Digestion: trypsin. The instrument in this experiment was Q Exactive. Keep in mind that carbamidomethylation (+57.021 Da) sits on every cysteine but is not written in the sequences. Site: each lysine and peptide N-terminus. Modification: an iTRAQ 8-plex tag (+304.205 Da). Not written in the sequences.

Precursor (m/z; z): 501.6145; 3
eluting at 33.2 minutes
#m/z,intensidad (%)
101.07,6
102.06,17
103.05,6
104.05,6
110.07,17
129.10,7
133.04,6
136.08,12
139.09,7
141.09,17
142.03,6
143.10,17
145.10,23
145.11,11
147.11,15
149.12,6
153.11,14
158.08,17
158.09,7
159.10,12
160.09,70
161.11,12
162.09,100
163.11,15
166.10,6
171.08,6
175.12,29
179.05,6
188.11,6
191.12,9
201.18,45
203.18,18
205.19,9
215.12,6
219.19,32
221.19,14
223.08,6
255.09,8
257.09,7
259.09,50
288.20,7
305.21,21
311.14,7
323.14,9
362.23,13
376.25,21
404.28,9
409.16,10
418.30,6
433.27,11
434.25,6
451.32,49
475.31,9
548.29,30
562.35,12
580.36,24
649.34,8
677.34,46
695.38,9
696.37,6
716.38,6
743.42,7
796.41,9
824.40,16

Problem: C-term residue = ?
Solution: K (lysine).

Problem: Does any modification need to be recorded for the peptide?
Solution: No modifications to list.

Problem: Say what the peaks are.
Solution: {"451.32": "y(1)", "580.36": "y(2)", "376.25": "b(1)", "433.27": "b(2)", "548.29": "b(3)", "677.34": "b(4)", "824.40": "b(5)", "562.35": "y(2)-H2O", "649.34": "a(4)", "796.41": "a(5)", "102.06": "imm. E", "305.21": "whole tag"}

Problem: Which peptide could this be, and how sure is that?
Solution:
- AGDEFVEK: confident, 99%

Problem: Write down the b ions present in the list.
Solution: b1, b2, b3, b4 and b5.